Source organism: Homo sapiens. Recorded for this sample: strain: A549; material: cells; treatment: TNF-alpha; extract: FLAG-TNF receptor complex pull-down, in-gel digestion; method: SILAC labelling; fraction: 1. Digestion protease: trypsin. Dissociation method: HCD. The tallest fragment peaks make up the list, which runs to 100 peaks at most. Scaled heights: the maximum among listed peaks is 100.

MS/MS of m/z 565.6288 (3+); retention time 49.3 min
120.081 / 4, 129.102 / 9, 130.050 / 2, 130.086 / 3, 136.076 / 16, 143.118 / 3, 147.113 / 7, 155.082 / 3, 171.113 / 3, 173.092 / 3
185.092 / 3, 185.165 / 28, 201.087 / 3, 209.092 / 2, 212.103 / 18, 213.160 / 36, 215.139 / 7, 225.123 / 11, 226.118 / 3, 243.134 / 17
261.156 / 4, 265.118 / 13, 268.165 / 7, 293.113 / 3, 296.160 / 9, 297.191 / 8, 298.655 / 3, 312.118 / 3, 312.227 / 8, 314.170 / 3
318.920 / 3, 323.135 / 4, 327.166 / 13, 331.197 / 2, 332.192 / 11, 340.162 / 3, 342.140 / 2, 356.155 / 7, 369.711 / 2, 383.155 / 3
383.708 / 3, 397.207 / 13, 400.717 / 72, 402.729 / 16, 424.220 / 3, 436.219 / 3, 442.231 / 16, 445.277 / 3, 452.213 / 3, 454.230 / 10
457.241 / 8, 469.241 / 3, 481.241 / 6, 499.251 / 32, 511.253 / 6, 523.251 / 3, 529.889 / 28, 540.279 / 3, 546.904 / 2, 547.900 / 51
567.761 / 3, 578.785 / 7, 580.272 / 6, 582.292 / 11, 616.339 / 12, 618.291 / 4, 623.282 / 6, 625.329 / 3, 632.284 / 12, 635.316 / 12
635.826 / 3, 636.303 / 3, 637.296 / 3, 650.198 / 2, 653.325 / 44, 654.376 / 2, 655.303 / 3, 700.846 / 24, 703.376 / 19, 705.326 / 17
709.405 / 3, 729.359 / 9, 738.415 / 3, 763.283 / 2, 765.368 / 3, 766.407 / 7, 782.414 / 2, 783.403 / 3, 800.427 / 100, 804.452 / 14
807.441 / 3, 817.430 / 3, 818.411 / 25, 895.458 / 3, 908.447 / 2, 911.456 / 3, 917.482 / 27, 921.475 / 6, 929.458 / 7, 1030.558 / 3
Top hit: [Acetyl]-VTAQGPGLEPSGNIANK (99%)
Molecular formula: C72H119N21O26
Monoisotopic mass: 1693.8635 Da
Mass error: +0.6 ppm
Explained intensity: 50%
Fragment matches: 129.102 -> y1-H2O, 130.086 -> y1-NH3, 143.118 -> internal GL-CO, 147.113 -> y1, 155.082 -> internal GP, 171.113 -> internal GL, 173.092 -> internal TA, 185.092 -> internal PS, 212.103 -> internal GPG, 215.139 -> a2, 225.123 -> b2-H2O, 243.134 -> b2, 261.156 -> y2, 268.165 -> internal PGL, 296.160 -> b3-H2O, 314.170 -> b3, 332.192 -> y3, 340.162 -> internal QGPG, 356.155 -> internal PSGN, 397.207 -> internal PGLE, 400.717 -> y8++, 424.220 -> b4-H2O, 442.231 -> b4, 445.277 -> y4, 469.241 -> internal PSGNI, 481.241 -> b5-H2O, 499.251 -> b5, 540.279 -> internal PSGNIA, 616.339 -> y6, 625.329 -> a7, 635.316 -> b7-H2O, 636.303 -> b7-NH3, 653.325 -> b7, 703.376 -> y7, 738.415 -> a8, 766.407 -> b8, 782.414 -> y8-H2O, 783.403 -> y8-NH3, 800.427 -> y8, 895.458 -> b9, 911.456 -> y9-H2O, 929.458 -> y9